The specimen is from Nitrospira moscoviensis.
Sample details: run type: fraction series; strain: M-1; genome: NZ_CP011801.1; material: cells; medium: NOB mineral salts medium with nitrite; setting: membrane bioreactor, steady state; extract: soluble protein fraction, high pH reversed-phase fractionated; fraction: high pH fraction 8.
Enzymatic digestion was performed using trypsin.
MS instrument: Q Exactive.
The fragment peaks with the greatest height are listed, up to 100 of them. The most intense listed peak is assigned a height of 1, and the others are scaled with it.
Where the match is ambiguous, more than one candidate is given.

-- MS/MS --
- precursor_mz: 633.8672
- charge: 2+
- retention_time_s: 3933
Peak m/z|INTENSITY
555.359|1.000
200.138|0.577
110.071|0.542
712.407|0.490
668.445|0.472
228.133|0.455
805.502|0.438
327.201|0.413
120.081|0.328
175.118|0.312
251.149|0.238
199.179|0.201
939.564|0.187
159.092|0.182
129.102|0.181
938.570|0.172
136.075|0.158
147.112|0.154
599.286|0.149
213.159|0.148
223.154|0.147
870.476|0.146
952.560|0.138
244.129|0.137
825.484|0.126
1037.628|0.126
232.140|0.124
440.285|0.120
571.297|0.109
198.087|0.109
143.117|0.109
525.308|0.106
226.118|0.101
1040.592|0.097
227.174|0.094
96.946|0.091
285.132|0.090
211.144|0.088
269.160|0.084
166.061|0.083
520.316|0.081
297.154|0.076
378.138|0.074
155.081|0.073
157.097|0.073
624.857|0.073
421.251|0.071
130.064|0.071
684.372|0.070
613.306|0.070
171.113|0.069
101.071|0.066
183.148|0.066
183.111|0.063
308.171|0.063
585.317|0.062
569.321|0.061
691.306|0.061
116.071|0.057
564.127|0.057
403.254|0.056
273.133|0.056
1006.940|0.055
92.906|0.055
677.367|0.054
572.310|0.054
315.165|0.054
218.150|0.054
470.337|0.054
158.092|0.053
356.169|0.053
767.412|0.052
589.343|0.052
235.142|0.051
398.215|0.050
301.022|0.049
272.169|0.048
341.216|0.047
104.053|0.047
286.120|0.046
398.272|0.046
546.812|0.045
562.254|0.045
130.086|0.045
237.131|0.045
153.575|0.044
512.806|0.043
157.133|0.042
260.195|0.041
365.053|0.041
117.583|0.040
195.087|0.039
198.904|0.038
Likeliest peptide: VGSAFHLPLLGR
Chance of being right: 99%
Chemical formula: C59H95N17O14
Precursor error: -3.6 ppm
From protein: DUF4261 domain-containing protein (NITMOv2_4327, A0A0K2GIA8)
Residues: 214-225
Order taken from the database: V1-G2, P8-L10
Peak annotations: imm(H) = 110.071; imm(F) = 120.081; a(2) = 129.102; b(2) = 157.097; y(1)-17 = 158.092; y(1) = 175.118; b(3)-18 = 226.118; y(2) = 232.140; b(3) = 244.129; b(4)-18 = 297.154; b(4) = 315.165; internal-AFH = 356.169; internal-FHL = 398.215; y(7)^2 = 403.254; b(11)^2 = 546.812; y(5) = 555.359; a(6) = 571.297; b(6) = 599.286; precursor-18^2 = 624.857; y(6) = 668.445; y(7) = 805.502; y(8) = 952.560
Another precursor seems to contribute: NIVIIPIGGVNR, charge 2, m/z 632.89; its peaks: b(2) = 228.133; b(3) = 327.201; b(4) = 440.285; y(7) = 712.407; y(9) = 938.570